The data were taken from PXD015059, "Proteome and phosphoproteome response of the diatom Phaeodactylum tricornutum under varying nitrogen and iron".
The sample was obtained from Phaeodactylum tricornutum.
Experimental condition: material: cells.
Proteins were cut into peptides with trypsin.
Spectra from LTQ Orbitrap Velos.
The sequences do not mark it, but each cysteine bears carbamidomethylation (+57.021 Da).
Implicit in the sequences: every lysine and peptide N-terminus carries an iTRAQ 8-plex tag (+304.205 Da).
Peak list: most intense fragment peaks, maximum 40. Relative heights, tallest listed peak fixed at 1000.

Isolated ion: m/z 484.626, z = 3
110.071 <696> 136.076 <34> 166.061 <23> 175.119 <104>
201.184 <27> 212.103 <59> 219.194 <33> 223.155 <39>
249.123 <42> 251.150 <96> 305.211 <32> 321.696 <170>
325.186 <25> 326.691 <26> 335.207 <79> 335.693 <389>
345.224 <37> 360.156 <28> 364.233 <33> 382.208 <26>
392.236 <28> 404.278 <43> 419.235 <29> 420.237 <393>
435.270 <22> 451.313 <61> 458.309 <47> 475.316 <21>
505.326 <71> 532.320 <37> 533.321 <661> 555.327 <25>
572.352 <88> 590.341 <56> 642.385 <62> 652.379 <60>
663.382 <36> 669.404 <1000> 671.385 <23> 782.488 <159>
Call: DLHLPNLGIR (near certain, 99%)
Formula: C58[13C]7H110N19[15N]O17; Calculated monoisotopic mass: 1450.8563 Da; Matched intensity: 85%; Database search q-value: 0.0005; Protein match: cysteine--tRNA ligase (PHATRDRAFT_26346, B7FUX6); Taxon: Phaeodactylum tricornutum; Neutral mass: 1450.856 Da
Assignments:
110.071 <696> [imm H] 136.076 <34> [unknown] 166.061 <23> [unknown] 175.119 <104> [y1]
201.184 <27> [unknown] 212.103 <59> [int. PN] 219.194 <33> [unknown] 223.155 <39> [int. LH-CO]
249.123 <42> [unknown] 251.150 <96> [int. LH] 305.211 <32> [tag ion] 321.696 <170> [unknown]
325.186 <25> [int. LPN] 326.691 <26> [b3-H2O++] 335.207 <79> [y6++] 335.693 <389> [b3++]
345.224 <37> [y3] 360.156 <28> [unknown] 364.233 <33> [int. LHL] 382.208 <26> [int. PNLG]
392.236 <28> [b4++] 404.278 <43> [unknown] 419.235 <29> [unknown] 420.237 <393> [b1]
435.270 <22> [unknown] 451.313 <61> [unknown] 458.309 <47> [y4] 475.316 <21> [unknown]
505.326 <71> [a2] 532.320 <37> [unknown] 533.321 <661> [b2] 555.327 <25> [y5-NH3]
572.352 <88> [y5] 590.341 <56> [unknown] 642.385 <62> [a3] 652.379 <60> [unknown]
663.382 <36> [unknown] 669.404 <1000> [y6] 671.385 <23> [unknown] 782.488 <159> [y7]